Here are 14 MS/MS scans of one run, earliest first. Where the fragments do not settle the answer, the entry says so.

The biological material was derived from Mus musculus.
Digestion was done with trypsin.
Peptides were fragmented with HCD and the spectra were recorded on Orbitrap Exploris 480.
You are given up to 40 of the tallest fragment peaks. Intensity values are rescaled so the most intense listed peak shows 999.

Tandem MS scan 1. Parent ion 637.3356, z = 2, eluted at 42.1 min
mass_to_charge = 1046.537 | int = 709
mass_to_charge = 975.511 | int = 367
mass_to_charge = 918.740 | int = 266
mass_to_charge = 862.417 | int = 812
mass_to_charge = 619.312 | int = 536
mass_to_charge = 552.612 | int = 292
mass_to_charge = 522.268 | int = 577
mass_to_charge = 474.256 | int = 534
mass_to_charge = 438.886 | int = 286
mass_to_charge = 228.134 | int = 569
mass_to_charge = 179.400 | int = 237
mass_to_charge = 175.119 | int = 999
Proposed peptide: VQALSYAQHTR (0.90)
Labelled peaks: {"175.119": "y1", "862.417": "y7", "1046.537": "y9", "228.134": "b2"}

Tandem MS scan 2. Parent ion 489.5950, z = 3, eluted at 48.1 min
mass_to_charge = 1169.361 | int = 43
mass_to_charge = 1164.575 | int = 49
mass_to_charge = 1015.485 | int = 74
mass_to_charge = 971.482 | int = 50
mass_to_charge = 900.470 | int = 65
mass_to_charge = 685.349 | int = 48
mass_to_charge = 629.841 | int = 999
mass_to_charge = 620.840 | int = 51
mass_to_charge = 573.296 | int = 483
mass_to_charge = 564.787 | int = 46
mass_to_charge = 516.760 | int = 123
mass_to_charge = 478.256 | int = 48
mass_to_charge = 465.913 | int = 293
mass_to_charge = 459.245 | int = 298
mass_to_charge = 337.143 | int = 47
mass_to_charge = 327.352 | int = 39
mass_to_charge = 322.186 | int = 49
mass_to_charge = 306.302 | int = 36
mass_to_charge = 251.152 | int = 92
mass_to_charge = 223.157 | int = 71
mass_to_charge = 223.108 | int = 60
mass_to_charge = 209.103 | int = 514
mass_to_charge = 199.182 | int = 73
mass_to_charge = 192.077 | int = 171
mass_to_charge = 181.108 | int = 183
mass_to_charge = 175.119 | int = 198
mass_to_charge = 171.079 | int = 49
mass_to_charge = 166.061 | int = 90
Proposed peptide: AHLLDNTERLER (0.90)
Labelled peaks: {"629.841": "y10++", "209.103": "b2", "573.296": "y9++", "459.245": "y7++", "465.913": "y11+++", "175.119": "y1", "181.108": "a2", "516.760": "y8++", "251.152": "int. HL", "1015.485": "y8-NH3", "223.157": "int. HL-CO", "620.840": "y10-H2O++", "322.186": "b3", "564.787": "y9-NH3++"}

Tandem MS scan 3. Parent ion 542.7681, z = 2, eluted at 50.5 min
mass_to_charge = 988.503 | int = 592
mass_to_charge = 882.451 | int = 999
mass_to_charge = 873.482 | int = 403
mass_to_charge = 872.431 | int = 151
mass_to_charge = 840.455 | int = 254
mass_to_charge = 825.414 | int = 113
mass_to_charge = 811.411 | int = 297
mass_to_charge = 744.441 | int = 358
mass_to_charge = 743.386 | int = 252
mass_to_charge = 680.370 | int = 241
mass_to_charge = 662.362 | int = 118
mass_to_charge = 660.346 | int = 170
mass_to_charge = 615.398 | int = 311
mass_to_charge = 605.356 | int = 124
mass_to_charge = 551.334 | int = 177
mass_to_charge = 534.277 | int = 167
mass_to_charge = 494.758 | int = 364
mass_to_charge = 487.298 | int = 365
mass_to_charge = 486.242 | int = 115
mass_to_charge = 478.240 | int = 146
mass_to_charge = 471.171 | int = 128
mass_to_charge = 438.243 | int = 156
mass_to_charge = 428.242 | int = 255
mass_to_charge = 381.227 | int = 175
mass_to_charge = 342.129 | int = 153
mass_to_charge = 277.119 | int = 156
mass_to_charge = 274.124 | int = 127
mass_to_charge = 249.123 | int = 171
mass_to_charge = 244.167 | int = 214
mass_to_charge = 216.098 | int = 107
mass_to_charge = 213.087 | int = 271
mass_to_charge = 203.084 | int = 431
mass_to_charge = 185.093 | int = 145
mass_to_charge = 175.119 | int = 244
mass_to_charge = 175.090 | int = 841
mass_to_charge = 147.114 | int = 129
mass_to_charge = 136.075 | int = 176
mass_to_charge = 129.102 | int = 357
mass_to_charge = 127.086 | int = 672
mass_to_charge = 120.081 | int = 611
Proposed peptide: AMAMELGPHK (0.99)
Labelled peaks: {"882.451": "y8", "175.090": "a2", "203.084": "b2", "129.102": "y1-H2O", "811.411": "y7", "680.370": "y6", "551.334": "y5", "381.227": "y3", "438.243": "y4", "147.114": "y1", "274.124": "b3", "662.362": "y6-H2O"}

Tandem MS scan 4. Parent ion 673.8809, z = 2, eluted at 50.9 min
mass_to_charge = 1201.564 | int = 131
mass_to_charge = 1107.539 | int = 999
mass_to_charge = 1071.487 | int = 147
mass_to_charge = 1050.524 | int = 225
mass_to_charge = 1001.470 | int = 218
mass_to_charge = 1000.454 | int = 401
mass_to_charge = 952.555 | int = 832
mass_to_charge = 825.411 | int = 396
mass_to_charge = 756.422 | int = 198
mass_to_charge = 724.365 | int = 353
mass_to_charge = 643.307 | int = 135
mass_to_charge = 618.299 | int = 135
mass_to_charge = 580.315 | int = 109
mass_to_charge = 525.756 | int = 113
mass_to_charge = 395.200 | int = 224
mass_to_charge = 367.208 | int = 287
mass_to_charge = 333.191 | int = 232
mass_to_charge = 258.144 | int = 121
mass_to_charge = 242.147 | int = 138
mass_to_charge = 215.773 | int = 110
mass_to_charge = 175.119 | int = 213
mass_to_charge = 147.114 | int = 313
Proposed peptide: VSAHPVPLNTGVR (0.90)
Labelled peaks: {"952.555": "y9", "367.208": "a4", "395.200": "b4", "175.119": "y1", "756.422": "y7", "258.144": "b3"}
Likely co-fragmented peptide: LQGPQTSAEVYR [z=2] - b2 242.147, y6 724.365, y7 825.411, y9 1050.524, y10 1107.539

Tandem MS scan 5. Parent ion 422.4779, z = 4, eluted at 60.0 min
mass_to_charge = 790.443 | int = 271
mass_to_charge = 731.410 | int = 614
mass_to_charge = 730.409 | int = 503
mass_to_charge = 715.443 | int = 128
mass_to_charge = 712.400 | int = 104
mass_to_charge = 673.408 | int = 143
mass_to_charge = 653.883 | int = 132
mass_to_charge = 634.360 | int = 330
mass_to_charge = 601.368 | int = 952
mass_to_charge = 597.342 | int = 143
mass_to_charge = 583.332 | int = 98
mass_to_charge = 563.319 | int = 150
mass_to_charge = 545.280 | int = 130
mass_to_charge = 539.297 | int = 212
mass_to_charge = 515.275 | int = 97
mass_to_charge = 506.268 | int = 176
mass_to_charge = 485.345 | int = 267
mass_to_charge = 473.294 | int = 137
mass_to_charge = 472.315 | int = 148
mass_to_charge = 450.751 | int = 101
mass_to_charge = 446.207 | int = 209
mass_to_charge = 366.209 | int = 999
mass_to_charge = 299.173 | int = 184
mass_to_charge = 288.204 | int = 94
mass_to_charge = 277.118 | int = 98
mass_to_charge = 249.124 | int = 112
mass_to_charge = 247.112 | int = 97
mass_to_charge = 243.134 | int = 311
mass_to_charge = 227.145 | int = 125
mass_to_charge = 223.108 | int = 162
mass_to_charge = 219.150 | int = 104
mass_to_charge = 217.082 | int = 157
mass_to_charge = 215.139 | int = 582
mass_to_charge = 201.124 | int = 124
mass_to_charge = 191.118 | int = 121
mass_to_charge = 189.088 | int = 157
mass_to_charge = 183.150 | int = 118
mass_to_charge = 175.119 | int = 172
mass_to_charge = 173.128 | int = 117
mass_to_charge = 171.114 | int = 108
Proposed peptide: LGQM[+15.9949]VLEYDHPLKK (0.90)
Labelled peaks: {"485.345": "y4", "446.207": "b4", "299.173": "b3", "506.268": "y12+++", "545.280": "b5", "171.114": "b2", "450.751": "y7++", "515.275": "y8++"}

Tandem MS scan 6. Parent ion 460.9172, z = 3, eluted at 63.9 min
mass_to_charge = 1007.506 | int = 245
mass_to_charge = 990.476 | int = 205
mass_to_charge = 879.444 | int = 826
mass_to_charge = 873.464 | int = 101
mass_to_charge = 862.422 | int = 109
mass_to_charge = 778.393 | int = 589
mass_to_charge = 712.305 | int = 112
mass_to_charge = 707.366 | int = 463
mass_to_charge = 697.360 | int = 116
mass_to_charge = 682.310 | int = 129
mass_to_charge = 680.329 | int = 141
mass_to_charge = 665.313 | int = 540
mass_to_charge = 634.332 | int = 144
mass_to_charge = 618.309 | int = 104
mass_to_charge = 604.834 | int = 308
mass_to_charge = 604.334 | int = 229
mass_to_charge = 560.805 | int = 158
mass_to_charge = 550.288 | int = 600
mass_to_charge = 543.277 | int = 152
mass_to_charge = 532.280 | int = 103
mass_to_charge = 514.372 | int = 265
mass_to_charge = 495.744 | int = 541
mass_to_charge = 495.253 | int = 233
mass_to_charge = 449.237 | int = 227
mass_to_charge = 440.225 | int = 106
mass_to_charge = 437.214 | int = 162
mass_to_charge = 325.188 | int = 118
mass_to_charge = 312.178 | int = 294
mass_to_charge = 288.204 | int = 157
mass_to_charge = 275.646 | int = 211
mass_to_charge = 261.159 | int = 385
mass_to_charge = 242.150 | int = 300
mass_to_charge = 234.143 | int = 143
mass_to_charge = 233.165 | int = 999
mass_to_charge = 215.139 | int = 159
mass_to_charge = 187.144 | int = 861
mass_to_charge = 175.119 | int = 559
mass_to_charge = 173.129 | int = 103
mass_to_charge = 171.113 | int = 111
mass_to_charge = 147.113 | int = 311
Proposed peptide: IFLQTLDTHHR (0.99)
Labelled peaks: {"233.165": "a2", "187.144": "int. TL-CO", "879.444": "y7", "550.288": "y4", "778.393": "y6", "175.119": "y1", "495.744": "y8-NH3++", "665.313": "y5", "261.159": "b2", "242.150": "int. LQ", "312.178": "y2", "1007.506": "y8", "495.253": "y8-H2O++", "449.237": "y3", "275.646": "y4++", "990.476": "y8-NH3", "215.139": "int. TL", "560.805": "y9++", "634.332": "y10++", "862.422": "y7-NH3", "440.225": "y7++", "532.280": "y4-H2O"}

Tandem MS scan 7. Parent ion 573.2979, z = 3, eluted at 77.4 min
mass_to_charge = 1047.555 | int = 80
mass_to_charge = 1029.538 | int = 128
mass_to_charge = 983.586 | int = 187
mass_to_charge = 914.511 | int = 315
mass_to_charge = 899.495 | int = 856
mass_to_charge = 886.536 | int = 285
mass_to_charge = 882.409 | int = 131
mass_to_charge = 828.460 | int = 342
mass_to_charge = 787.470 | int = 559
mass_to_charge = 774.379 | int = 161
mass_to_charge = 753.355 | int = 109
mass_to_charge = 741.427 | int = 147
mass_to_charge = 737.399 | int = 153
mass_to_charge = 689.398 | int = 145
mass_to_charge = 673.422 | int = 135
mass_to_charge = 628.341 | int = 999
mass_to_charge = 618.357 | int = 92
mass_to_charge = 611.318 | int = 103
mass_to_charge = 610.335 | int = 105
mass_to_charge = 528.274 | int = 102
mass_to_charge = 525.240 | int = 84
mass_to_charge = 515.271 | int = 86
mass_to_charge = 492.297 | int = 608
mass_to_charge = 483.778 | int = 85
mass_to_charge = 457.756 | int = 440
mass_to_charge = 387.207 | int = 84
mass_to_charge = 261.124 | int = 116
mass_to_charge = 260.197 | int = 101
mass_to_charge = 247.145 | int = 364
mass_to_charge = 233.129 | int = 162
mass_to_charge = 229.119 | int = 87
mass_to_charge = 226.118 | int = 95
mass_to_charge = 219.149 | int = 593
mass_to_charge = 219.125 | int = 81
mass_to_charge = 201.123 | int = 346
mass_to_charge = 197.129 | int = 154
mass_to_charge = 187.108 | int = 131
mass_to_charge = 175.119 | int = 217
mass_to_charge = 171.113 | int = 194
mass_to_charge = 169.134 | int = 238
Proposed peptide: EVFVDVDPQASDKLR (0.90)
Labelled peaks: {"457.756": "y8++", "201.123": "a2", "914.511": "y8", "175.119": "y1", "689.398": "y6", "1029.538": "y9", "618.357": "y5", "229.119": "b2", "515.271": "y9++"}
Likely co-fragmented peptide: VFASLPQVER [z=2] - b2 247.145, y5 628.341, y6 741.427, y7 828.460, y8 899.495

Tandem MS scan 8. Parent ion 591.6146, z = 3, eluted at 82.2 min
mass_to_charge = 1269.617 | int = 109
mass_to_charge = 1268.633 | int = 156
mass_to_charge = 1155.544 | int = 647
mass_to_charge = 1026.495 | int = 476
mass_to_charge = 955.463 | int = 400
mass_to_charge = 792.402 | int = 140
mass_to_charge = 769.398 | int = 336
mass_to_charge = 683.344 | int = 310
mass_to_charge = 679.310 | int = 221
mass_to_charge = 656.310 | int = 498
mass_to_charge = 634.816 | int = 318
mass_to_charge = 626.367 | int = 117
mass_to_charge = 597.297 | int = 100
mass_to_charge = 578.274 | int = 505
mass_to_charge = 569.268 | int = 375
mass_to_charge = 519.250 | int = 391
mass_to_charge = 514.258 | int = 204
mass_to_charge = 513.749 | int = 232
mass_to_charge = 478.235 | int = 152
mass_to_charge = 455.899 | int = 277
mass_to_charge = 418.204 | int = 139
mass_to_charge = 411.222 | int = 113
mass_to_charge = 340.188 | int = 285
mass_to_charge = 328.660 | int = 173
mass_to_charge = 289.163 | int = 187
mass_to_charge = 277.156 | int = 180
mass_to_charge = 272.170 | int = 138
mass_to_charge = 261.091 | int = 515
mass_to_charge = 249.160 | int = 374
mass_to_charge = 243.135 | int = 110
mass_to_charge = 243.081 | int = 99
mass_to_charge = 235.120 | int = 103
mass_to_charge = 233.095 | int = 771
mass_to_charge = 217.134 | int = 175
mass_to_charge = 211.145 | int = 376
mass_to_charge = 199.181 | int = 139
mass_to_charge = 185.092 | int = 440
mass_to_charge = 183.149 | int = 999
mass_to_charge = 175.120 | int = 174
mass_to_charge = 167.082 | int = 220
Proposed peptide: EMFPIEAGEIHTENR (0.99)
Labelled peaks: {"183.149": "int. PI-CO", "233.095": "a2", "1155.544": "y10", "261.091": "b2", "578.274": "y10++", "656.310": "y5", "1026.495": "y9", "955.463": "y8", "519.250": "y4", "211.145": "int. PI", "569.268": "y10-H2O++", "769.398": "y6", "634.816": "y11++", "683.344": "y12++", "340.188": "int. PIE", "455.899": "y12+++", "513.749": "y9++", "289.163": "y2", "175.120": "y1", "328.660": "y5++", "1268.633": "y11", "478.235": "y8++", "418.204": "y3", "411.222": "int. PIEA", "243.135": "int. IE", "243.081": "b2-H2O"}

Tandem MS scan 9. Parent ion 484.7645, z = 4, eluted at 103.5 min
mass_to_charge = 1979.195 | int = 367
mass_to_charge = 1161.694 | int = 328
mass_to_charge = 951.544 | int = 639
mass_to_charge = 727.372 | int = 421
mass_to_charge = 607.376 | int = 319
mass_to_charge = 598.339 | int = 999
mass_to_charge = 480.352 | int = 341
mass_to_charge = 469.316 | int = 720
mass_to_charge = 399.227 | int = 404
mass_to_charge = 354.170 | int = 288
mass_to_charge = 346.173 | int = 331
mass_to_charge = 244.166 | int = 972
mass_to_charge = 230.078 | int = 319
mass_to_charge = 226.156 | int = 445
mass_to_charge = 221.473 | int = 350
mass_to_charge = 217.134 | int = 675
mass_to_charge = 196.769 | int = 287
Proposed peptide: GGDVAVELPFTLMHPKPK (0.90)
Labelled peaks: {"598.339": "y10++", "244.166": "y2", "469.316": "y4", "951.544": "y8", "226.156": "y2-H2O", "399.227": "y10+++", "230.078": "b3"}

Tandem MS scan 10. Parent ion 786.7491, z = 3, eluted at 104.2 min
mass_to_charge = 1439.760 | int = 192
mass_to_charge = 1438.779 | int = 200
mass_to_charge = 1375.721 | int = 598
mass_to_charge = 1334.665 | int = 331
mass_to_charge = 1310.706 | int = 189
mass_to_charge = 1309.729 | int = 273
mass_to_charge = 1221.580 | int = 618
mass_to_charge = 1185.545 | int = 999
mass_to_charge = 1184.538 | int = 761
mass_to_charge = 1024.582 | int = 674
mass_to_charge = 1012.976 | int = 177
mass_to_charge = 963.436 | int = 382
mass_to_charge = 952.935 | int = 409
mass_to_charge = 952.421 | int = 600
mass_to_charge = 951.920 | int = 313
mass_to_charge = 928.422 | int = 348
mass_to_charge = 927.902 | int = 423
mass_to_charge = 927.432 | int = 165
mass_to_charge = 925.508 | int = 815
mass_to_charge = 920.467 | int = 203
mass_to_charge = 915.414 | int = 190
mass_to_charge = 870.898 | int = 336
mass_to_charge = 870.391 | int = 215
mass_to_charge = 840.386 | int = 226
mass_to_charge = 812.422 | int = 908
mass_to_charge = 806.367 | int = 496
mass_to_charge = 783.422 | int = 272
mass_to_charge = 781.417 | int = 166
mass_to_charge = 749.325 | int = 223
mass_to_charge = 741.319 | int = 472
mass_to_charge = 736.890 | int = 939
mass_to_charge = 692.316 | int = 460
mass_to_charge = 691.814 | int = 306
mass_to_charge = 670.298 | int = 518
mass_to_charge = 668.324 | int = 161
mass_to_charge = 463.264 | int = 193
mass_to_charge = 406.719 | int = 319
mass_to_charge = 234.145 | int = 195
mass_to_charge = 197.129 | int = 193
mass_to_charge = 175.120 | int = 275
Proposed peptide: VGRQELEIVIGDEHISFTTSK (0.90)
Labelled peaks: {"812.422": "b7", "925.508": "b8", "1024.582": "b9", "1221.580": "y11", "1334.665": "y12", "406.719": "b7++", "1309.729": "b12", "783.422": "y7", "920.467": "y8", "1438.779": "b13", "234.145": "y2", "463.264": "b8++"}

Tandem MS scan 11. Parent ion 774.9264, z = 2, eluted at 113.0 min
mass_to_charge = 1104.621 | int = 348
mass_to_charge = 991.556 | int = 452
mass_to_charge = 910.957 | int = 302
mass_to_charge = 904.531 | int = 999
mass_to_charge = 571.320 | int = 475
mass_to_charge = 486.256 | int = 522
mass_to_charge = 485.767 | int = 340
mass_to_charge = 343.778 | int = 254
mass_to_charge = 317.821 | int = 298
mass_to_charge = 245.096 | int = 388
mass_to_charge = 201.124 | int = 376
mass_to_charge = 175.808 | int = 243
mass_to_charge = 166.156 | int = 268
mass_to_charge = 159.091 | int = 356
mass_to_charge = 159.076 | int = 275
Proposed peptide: ISPM[+15.9949]LSPFISSVVR (0.90)
Labelled peaks: {"904.531": "y8", "991.556": "y9", "201.124": "b2", "1104.621": "y10"}

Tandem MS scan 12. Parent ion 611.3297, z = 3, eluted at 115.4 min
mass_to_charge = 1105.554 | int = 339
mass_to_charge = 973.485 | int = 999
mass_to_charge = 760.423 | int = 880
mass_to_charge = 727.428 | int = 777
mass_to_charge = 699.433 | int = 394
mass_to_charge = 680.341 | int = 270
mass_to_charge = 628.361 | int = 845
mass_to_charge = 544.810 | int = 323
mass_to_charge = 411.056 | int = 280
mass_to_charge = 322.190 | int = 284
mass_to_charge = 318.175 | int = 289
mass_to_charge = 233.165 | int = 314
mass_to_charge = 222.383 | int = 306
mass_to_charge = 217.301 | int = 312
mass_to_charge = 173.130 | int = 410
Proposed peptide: RPFGVAVMDVTDIINGK (0.90)
Labelled peaks: {"973.485": "b9", "760.423": "y7", "628.361": "b6", "727.428": "b7", "699.433": "a7", "1105.554": "y10", "318.175": "y3"}

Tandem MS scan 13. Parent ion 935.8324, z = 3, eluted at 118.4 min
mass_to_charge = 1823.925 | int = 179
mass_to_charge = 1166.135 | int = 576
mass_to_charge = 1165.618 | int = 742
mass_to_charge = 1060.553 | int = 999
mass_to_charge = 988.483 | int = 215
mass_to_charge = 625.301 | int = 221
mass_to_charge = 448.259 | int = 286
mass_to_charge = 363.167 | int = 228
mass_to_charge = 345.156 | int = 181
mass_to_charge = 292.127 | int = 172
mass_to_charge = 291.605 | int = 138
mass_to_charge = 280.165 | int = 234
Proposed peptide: FGSAIPIPSLPDKQVTGRFEEEFIK (0.60)
Labelled peaks: {"1060.553": "y18++", "1165.618": "y20++", "363.167": "b4", "345.156": "b4-H2O", "292.127": "b3"}

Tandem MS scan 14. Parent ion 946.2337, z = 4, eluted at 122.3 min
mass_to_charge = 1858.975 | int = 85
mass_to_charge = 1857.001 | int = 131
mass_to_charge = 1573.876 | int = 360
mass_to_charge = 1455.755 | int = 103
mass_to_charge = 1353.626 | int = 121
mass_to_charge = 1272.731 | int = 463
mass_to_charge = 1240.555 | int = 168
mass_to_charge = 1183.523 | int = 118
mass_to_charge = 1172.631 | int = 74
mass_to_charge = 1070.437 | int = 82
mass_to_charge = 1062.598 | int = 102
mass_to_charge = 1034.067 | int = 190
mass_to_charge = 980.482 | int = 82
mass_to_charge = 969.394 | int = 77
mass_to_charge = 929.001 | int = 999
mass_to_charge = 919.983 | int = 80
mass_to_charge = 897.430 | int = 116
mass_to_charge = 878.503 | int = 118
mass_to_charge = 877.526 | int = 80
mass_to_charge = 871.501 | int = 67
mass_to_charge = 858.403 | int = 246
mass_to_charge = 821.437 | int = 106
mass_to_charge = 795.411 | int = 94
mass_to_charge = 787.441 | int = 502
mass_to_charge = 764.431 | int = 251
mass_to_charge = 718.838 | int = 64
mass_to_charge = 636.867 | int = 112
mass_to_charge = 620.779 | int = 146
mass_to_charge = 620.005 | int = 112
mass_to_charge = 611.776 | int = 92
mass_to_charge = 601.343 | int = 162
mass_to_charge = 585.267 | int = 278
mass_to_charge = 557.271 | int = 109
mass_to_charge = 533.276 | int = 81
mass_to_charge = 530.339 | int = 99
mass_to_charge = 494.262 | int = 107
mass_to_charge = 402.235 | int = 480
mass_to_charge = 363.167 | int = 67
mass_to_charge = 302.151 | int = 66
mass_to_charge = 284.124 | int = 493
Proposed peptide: SQGEKEM[+15.9949]YTLGITNFPIPGEPGFPLNAIYAKPASK (0.90)
Labelled peaks: {"929.001": "y18++", "787.441": "y15++", "284.124": "int. PGE", "402.235": "y4", "1272.731": "y12", "1573.876": "y15", "585.267": "int. PGEPGF", "764.431": "y7", "858.403": "b15++", "1034.067": "y20++", "1240.555": "b11", "620.779": "b11++", "1857.001": "y18", "1353.626": "b12", "1183.523": "b10", "636.867": "y12++", "494.262": "int. PIPGE", "1062.598": "y10", "530.339": "y5", "611.776": "b11-H2O++", "1070.437": "b9", "919.983": "y18-H2O++", "877.526": "y8", "969.394": "b8", "363.167": "int. TNF", "302.151": "int. PGF", "718.838": "b13-H2O++"}